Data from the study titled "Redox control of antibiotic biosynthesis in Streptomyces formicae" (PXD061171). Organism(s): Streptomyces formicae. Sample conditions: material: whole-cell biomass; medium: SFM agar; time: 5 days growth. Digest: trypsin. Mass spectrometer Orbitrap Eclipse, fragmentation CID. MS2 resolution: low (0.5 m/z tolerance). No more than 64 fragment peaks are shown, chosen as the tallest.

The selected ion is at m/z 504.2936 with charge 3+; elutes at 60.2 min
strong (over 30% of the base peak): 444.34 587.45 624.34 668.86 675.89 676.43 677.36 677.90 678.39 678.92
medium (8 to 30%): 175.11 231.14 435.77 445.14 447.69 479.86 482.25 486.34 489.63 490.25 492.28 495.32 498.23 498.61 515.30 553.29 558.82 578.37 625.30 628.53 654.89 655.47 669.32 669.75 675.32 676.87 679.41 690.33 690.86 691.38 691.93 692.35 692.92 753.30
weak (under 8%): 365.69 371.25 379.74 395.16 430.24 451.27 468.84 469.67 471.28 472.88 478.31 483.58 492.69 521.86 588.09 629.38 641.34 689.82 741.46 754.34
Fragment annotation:
* 444.34 = b5++
* 587.45 = b9++
* 668.86 = b10++
* 624.34 = y6
* 515.30 = b7++ or b2-NH3
* 553.29 = y5
* 753.30 = y7
* 498.61 = p-H2O+++
* 482.25 = y4
* 479.86 = b6++
* 490.25 = y9++
* 558.82 = b8++
* 175.11 = y1
* 625.30 = y6 13C
* 231.14 = b1++
* 741.46 = b4-NH3
* 395.16 = y3
* 379.74 = b4++
* 754.34 = y7 13C
Best match: [TMTpro]-RAILEAASGYR (high, 99%)
Molecular formula: C60[13C]7H112N18[15N]2O19
Calculated monoisotopic mass: 1509.8588 Da
Error: +0.1 ppm
Intensity explained: 31%
Bonds covered: 9 of 10
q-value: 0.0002
From protein: Large ribosomal subunit protein bL20 (rplT, A0A291Q4I2)
Species: Streptomyces formicae
Measured neutral mass: 1509.859 Da
Residues the ladder does not order: none